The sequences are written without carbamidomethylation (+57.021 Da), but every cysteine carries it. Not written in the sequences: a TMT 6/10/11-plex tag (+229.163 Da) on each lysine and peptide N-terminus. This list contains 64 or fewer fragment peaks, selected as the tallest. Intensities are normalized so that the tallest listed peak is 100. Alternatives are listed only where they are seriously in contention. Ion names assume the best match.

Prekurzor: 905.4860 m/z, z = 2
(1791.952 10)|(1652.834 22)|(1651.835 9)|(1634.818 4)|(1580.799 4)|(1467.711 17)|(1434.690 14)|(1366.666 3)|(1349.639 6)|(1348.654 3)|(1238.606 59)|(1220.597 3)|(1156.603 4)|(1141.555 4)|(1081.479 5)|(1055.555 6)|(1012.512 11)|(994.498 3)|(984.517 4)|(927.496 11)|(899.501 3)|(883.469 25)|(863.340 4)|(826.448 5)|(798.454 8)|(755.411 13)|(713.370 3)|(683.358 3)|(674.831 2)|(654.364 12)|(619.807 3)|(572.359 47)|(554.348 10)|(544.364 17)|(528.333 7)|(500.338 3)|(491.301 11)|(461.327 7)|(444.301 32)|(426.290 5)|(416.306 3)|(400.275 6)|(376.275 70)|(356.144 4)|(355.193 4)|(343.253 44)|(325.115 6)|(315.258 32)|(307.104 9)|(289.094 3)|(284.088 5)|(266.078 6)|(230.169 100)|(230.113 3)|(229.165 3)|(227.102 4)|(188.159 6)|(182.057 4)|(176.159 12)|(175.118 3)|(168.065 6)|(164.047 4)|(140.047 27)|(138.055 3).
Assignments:
- 230.17: cleaved tag
- 376.28: y1
- 1238.61: y9
- 572.36: b3
- 343.25: b1
- 444.30: b2
- 315.26: a1
- 883.47: y6
- 544.36: a3
- 1467.71: y11
- 1434.69: b11
- 755.41: y4
- 654.36: y3
- 1012.51: y7
- 491.30: y2
- 927.50: b6
- 554.35: b3-H2O
- 798.45: b5
- 1055.56: b8
- 1349.64: y10-NH3
- 826.45: y5
- 426.29: b2-H2O
- 1141.56: y8
- 984.52: b7
- 227.10: PE internal
- 1156.60: b9
- 356.14: PEE internal
- 1220.60: y9-H2O
- 1366.67: y10
- 619.81: y9++
- 230.11: TQ internal
- 416.31: a2
- 899.50: a6
- 1348.65: y10-H2O
- 994.50: y7-H2O
- 674.83: y10-H2O++
Candidate sequences: {"ITQPEEGATYDK": 0.99}
Molecular formula: C74[13C]8H130N16[15N]2O27 | Error: +0.7 ppm | Matched intensity: 76% | Backbone bonds with an ion: 11 of 11 | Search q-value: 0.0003 | Order not shown by the fragments: none

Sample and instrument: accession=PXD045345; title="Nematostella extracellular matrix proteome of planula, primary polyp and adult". The biological material was derived from Nematostella vectensis. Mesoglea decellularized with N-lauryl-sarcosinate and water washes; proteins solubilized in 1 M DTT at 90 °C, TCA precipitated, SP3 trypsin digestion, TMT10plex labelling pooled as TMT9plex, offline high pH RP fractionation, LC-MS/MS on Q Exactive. Experimental condition: material: decellularized mesoglea (extracellular matrix). Protease used: trypsin. The mass spectrometer used for acquisition was Q Exactive.